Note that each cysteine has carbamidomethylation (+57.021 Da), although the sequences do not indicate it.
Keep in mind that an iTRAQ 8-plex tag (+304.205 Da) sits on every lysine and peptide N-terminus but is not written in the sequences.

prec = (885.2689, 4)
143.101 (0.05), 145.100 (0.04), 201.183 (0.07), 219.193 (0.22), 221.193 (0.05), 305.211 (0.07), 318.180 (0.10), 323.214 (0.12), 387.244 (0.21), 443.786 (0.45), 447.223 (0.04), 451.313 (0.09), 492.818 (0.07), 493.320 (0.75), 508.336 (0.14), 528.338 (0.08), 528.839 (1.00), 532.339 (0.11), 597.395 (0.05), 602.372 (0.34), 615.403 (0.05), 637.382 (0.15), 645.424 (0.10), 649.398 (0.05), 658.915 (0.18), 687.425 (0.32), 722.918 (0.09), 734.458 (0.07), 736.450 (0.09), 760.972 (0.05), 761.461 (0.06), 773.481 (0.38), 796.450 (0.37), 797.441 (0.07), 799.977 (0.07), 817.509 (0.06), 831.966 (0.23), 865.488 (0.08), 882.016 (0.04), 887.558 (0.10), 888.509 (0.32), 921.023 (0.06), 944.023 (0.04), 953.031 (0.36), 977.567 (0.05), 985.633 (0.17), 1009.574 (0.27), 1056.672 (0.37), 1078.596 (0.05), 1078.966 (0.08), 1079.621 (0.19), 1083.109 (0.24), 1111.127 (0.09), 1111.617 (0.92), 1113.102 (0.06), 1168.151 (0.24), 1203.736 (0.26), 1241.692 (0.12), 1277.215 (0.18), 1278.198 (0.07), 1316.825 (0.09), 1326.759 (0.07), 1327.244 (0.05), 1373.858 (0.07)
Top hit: AGVLQIVAFIGFLELAFM[Oxidation]KEVEGK - 0.99
Formula: C145[13C]21H269N36[15N]3O42S
Precursor error: +0.5 ppm
Matched intensity: 54%
Backbone bonds with an ion: 21 of 23
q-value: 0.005
Protein: Protein fucoxanthin chlorophyll a/c protein (PTTT1_LOCUS50574, A0A8J9X892)
Position in protein: 118-141
Species: Phaeodactylum tricornutum
Precursor neutral mass: 3537.046 Da
Order not fixed by the main ion series: A1-V3
Labelled peaks: 305.211 = tag ion, 318.180 = internal VAF, 447.223 = internal GFLE, 451.313 = y1, 508.336 = y2, 532.339 = b3, 637.382 = y3, 645.424 = b4, 649.398 = y6^2+, 722.918 = y7^2+, 736.450 = y4, 773.481 = b5, 796.450 = y8^2+, 831.966 = y9^2+, 865.488 = y5, 888.509 = y10^2+, 944.023 = y11-H2O^2+, 953.031 = y11^2+, 985.633 = b7, 1009.574 = y12^2+, 1056.672 = b8, 1079.621 = y14-CH4SO^2+, 1083.109 = y13^2+, 1111.617 = y14^2+, 1168.151 = y15^2+, 1203.736 = b9, 1241.692 = y16^2+, 1277.215 = y17^2+, 1316.825 = b10, 1326.759 = y18^2+, 1373.858 = b11

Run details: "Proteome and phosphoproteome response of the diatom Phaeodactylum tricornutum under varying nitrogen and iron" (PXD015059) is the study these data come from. Sample from Phaeodactylum tricornutum. Conditions of this sample: material: cells. Digestion: trypsin. Instrument used: LTQ Orbitrap Velos.